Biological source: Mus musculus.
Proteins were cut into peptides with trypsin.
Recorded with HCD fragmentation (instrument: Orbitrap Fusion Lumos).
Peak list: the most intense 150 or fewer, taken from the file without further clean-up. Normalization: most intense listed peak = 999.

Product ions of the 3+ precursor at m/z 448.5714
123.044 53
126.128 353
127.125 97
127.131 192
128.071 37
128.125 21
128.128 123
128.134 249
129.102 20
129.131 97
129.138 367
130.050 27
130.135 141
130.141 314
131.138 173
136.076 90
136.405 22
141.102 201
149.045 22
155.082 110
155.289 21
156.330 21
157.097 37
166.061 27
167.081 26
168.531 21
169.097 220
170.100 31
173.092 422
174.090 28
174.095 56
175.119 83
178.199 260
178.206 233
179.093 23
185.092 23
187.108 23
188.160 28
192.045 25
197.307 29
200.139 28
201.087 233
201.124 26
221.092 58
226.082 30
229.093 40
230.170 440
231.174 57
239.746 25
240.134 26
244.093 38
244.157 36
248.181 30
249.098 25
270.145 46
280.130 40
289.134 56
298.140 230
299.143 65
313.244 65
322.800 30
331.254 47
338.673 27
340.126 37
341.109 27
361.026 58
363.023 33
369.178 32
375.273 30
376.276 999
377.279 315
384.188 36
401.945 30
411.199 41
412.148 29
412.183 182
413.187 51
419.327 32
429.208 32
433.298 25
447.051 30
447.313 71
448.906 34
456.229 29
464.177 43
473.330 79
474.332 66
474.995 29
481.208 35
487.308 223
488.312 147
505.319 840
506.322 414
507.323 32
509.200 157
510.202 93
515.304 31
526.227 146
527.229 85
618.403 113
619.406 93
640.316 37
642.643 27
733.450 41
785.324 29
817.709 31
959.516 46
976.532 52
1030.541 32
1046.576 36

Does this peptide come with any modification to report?
Yes, the peptide carries a TMT 6/10/11-plex tag on K10.

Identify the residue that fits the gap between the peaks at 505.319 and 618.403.
Spacing 113.084 -> leucine or isoleucine (L/I), residue mass 113.084.

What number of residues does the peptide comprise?
It contains 10 residues.

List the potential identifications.
AEPAENNLEK(+229.16)
Certainty: 99%

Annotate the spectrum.
376.28 = y1; 505.32 = y2; 230.17 = whole tag; 173.09 = a2; 506.32 = y2 iso1; 129.14 = tag reporter; 126.13 = tag reporter; 377.28 = y1 iso1; 130.14 = tag reporter; 128.13 = tag reporter; 201.09 = b2; 298.14 = b3; 487.31 = y2-H2O; 169.10 = int(PA); 141.10 = int(PA-CO); 127.13 = tag reporter; 412.18 = int(PAEN); 131.14 = tag reporter; 488.31 = y2-H2O iso1; 526.23 = int(PAENN); 130.14 = tag reporter; 128.13 = tag reporter; 618.40 = y3; 127.13 = tag reporter; 129.13 = tag reporter; 619.41 = y3 iso1; 527.23 = int(PAENN) iso1; 299.14 = b3 iso1; 231.17 = whole tag iso1; 174.10 = a2 iso1; 413.19 = int(PAEN) iso1; 270.15 = a3; 280.13 = b3-H2O; 229.09 = int(NN); 244.09 = int(EN); 244.16 = y2-H2O++; 1046.58 = y7; 507.32 = y2 iso2; 369.18 = b4; 170.10 = int(PA) iso1; 226.08 = int(EN-H2O); 128.13 = tag reporter